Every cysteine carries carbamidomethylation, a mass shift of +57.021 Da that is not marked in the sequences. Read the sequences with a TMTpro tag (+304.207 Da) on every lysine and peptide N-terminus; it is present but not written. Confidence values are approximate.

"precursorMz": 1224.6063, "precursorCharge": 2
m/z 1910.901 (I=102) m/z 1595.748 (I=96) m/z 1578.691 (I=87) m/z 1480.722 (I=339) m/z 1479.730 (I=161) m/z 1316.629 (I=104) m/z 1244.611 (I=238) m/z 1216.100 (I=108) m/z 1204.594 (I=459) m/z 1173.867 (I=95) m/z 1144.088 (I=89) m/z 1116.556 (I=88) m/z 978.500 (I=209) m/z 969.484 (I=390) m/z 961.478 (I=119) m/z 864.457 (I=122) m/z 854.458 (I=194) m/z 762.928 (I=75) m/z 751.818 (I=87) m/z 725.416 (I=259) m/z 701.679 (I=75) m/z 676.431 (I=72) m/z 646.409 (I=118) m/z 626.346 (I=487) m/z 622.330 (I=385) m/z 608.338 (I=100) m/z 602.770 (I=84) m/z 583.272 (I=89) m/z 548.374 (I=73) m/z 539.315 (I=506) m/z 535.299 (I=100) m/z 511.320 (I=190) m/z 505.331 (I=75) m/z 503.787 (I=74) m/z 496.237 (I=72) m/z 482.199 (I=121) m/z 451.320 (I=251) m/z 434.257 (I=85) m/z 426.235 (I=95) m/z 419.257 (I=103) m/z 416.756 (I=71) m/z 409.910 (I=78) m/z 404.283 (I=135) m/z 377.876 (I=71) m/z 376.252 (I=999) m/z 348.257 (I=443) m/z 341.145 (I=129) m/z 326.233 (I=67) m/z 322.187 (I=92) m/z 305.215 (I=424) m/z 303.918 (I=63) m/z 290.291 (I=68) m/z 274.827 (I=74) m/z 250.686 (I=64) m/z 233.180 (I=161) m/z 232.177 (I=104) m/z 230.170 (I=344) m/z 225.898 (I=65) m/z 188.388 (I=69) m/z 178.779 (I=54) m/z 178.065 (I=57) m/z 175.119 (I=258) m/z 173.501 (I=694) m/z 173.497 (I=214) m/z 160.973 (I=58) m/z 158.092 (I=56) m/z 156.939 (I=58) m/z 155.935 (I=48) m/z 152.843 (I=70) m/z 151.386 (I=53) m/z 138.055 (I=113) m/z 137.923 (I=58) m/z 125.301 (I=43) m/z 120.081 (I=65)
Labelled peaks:
m/z 120.081: immonium F
m/z 158.092: y1-NH3+
m/z 175.119: y1+
m/z 305.215: intact tag
m/z 322.187: y2+
m/z 341.145: int PEN
m/z 348.257: a1+
m/z 376.252: b1+
m/z 511.320: a2+
m/z 535.299: y5+
m/z 539.315: b2+
m/z 583.272: int PENLE
m/z 608.338: b3-H2O+
m/z 622.330: y6+
m/z 626.346: b3+
m/z 725.416: b4+
m/z 854.458: b5+
m/z 864.457: y8+
m/z 961.478: y9-NH3+
m/z 969.484: b6+
m/z 978.500: y9+
m/z 1116.556: b7+
m/z 1204.594: y11+
m/z 1216.100: p-NH3++
m/z 1244.611: b8+
m/z 1479.730: y13+
Putative IDs:
- AYSVEDFQPENLESGGVFR [near certain, 99%]
PTMs: only the fixed ones | Precursor mass error: +2.1 ppm | Intensity explained: 56% | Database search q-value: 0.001 | Source protein: Somatostatin receptor type 1 (Sstr1, P28646) | Location: 362-380 | Precursor neutral mass: 2447.198 Da

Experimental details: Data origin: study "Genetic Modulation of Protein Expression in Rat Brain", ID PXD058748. The biological source of the sample is Rattus norvegicus. Sample conditions: material: whole brain. Peptides were generated by digestion with trypsin. How were the spectra acquired? On Orbitrap Fusion, using HCD.